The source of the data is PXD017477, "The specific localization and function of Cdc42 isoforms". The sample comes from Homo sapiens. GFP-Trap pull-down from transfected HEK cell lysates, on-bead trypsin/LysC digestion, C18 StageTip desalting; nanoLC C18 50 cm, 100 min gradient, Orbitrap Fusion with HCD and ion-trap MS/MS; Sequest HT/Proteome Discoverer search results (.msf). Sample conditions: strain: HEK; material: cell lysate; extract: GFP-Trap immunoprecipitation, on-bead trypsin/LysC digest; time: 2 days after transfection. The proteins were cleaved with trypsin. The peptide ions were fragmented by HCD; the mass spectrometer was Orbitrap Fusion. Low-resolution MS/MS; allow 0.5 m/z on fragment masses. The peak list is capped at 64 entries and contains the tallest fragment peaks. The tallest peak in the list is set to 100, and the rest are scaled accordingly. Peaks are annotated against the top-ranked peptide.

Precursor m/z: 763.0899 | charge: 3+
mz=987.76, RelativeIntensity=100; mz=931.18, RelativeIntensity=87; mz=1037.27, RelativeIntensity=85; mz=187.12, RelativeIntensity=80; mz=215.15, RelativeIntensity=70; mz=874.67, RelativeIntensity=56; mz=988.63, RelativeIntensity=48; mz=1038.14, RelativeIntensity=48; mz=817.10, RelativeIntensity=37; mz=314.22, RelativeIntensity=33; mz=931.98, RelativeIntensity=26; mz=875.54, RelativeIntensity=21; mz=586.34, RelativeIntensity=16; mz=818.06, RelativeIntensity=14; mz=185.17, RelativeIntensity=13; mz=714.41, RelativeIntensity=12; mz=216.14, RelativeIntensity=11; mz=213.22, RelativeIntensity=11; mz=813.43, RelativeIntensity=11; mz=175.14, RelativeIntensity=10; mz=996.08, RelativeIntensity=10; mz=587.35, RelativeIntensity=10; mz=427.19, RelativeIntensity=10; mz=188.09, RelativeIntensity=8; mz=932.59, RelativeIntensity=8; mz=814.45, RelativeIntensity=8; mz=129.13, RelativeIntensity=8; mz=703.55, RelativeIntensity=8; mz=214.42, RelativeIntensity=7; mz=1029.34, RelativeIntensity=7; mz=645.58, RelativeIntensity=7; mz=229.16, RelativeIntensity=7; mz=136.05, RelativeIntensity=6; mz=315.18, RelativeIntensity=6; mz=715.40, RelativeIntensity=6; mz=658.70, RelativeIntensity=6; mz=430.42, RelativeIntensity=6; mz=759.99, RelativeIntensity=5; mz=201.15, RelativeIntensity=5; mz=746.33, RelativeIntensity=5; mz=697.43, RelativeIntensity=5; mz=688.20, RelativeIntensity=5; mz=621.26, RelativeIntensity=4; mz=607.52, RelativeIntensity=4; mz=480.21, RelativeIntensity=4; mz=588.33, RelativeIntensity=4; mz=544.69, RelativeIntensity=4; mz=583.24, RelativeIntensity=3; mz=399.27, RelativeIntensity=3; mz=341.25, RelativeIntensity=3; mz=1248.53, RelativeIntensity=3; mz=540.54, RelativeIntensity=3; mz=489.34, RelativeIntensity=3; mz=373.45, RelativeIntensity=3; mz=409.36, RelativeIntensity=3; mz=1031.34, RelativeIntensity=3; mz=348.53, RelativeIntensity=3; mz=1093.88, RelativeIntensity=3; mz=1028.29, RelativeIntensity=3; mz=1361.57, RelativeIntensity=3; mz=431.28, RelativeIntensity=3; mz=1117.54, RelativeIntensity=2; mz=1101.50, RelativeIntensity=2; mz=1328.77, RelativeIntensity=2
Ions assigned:
175.14  y_1 +R
703.55  y_11²⁺
759.99  y_12²⁺ +L
817.10  y_13²⁺ +N
874.67  y_14²⁺ +D
931.18  y_15²⁺ +L
987.76  y_16²⁺ +L
1037.27  y_17²⁺ +V
1093.88  y_18²⁺ +L
215.15  b_2 +TL
314.22  b_3 +V
427.19  b_4 +L
409.36  b_4-H2O
187.12  a_2
399.27  a_4
Likeliest peptide: TLVLLDNLNVRETHSLFFR
Certainty: 99%
Precursor mass error: -0.3 ppm; Share of listed intensity explained: 58%; Cleavages seen: 9 of 18; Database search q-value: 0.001; Taxon: Homo sapiens; Precursor neutral mass: 2286.248 Da; Order not shown by the fragments: N9-F18